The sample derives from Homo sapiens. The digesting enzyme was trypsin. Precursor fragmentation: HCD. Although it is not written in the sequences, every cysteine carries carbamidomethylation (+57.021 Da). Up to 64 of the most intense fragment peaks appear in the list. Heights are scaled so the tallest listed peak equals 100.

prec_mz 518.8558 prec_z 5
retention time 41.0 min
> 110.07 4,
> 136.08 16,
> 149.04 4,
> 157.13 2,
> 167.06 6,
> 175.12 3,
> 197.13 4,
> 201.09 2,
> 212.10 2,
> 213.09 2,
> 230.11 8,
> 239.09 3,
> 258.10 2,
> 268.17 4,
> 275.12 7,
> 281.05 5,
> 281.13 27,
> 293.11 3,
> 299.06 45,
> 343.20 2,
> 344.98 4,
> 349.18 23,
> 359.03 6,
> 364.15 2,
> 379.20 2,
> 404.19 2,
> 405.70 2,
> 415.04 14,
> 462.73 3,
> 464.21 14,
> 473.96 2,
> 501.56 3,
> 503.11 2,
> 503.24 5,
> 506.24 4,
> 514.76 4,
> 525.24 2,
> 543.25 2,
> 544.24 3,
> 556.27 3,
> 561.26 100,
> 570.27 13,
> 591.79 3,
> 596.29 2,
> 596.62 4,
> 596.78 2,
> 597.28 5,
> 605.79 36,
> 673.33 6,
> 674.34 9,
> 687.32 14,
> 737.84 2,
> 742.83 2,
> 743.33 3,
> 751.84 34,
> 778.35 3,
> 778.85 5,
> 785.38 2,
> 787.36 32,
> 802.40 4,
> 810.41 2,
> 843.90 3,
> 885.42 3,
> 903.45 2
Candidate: HHLDLGHNSQAYEALTQIPDSSR via the M+1 peak - strong, 90%
Modified residues: none; Elemental formula: C110H169N35O38; Explained intensity: 77%; Bonds covered: 17 of 22; Species: Homo sapiens; Precursor neutral mass: 2589.243 Da (M+1 peak)
Fragment matches:
> 110.07 4 (imm H),
> 136.08 16 (imm Y),
> 149.04 4 (?),
> 157.13 2 (?),
> 167.06 6 (?),
> 175.12 3 (y(1)),
> 197.13 4 (?),
> 201.09 2 (internal-EA),
> 212.10 2 (internal-TQ-18),
> 213.09 2 (internal-PD),
> 230.11 8 (internal-TQ),
> 239.09 3 (?),
> 258.10 2 (?),
> 268.17 4 (?),
> 275.12 7 (b(2)),
> 281.05 5 (?),
> 281.13 27 (y(5)^2),
> 293.11 3 (internal-YE),
> 299.06 45 (?),
> 343.20 2 (internal-LTQ),
> 344.98 4 (?),
> 349.18 23 (y(3)),
> 359.03 6 (?),
> 364.15 2 (internal-AYE),
> 379.20 2 (?),
> 404.19 2 (b(11)^3),
> 405.70 2 (b(7)^2),
> 415.04 14 (?),
> 462.73 3 (b(8)^2),
> 464.21 14 (y(4)),
> 473.96 2 (?),
> 501.56 3 (b(13)^3),
> 503.11 2 (?),
> 503.24 5 (b(4)),
> 506.24 4 (b(9)^2),
> 514.76 4 (?),
> 525.24 2 (b(14)^3),
> 543.25 2 (y(5)-18),
> 544.24 3 (y(5)-17),
> 556.27 3 (?),
> 561.26 100 (y(5)),
> 570.27 13 (b(10)^2),
> 591.79 3 (?),
> 596.29 2 (?),
> 596.62 4 (b(16)^3),
> 596.78 2 (b(11)-18^2),
> 597.28 5 (b(11)-18^2 isotope),
> 605.79 36 (b(11)^2),
> 673.33 6 (?),
> 674.34 9 (y(6)),
> 687.32 14 (b(12)^2),
> 737.84 2 (?),
> 742.83 2 (b(13)-18^2),
> 743.33 3 (b(13)-17^2),
> 751.84 34 (b(13)^2),
> 778.35 3 (b(14)-18^2),
> 778.85 5 (b(14)-17^2),
> 785.38 2 (y(7)-17),
> 787.36 32 (b(14)^2),
> 802.40 4 (y(7)),
> 810.41 2 (b(7)),
> 843.90 3 (b(15)^2),
> 885.42 3 (b(16)-18^2),
> 903.45 2 (y(8))